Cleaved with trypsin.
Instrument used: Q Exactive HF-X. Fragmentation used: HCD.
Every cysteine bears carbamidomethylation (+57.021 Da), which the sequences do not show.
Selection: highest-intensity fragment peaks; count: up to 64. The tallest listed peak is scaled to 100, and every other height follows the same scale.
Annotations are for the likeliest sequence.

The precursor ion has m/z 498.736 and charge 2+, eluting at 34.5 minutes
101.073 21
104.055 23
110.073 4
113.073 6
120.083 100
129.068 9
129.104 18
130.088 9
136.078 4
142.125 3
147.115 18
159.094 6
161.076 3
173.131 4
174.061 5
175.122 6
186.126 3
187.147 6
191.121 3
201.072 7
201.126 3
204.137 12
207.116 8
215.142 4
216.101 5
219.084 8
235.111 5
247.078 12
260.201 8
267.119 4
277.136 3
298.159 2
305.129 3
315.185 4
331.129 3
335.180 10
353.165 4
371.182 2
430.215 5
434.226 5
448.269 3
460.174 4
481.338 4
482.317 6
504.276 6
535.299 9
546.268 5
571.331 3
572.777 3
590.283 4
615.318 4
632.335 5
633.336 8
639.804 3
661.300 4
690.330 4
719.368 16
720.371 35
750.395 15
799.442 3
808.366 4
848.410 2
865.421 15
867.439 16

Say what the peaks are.
147.12,y1
204.14,y2
335.18,y3
448.27,y4
535.30,y5
750.40,y7
865.42,y8
247.08,b2
129.10,y1-H2O
130.09,y1-NH3
186.13,y2-H2O
219.08,a2
331.13,internal DSQ
101.07,immonium Q
104.06,immonium M

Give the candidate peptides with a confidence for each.
MDSQSLMGK
Confidence: 99%

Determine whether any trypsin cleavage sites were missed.
The peptide contains none.